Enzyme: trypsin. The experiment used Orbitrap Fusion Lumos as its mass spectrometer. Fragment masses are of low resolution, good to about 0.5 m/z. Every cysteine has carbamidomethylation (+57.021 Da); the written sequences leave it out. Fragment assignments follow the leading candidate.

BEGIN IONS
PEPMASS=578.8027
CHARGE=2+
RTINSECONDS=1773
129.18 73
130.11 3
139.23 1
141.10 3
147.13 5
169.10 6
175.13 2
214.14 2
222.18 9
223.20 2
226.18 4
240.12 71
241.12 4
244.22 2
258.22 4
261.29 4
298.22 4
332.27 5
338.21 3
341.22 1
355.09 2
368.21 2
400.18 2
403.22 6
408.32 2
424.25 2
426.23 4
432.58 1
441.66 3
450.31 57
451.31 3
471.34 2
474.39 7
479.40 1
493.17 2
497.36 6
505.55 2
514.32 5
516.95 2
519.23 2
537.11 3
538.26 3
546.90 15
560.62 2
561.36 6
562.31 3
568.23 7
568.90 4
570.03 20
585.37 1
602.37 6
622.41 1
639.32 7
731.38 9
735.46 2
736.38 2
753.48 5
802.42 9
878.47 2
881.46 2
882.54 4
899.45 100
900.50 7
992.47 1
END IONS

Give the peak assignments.
y1 +K (147.13); y2 +N (261.29); y3 +A (332.27); y4 +A (403.22); y5 +A (474.39); y6 +Q (602.37); y7 +E (731.38); y8 +A (802.42); y9 +P (899.45); y9²⁺ (450.31); y10²⁺ +K (514.32); b2 +EK (258.22); b4 +PA (426.23); y1-H2O (129.18); y9-NH3 (882.54); b2-H2O (240.12); b3-NH3 (338.21); b4-H2O (408.32); b9-H2O (878.47); b10-H2O (992.47); prec-H2O²⁺ (570.03); y9 M+1 (900.50)

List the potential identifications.
EKPAEQAAANK [secure, 99%]

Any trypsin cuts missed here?
None.

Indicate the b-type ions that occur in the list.
b2 and b4.

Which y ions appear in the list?
y1, y2, y3, y4, y5, y6, y7, y8, y9 and y10.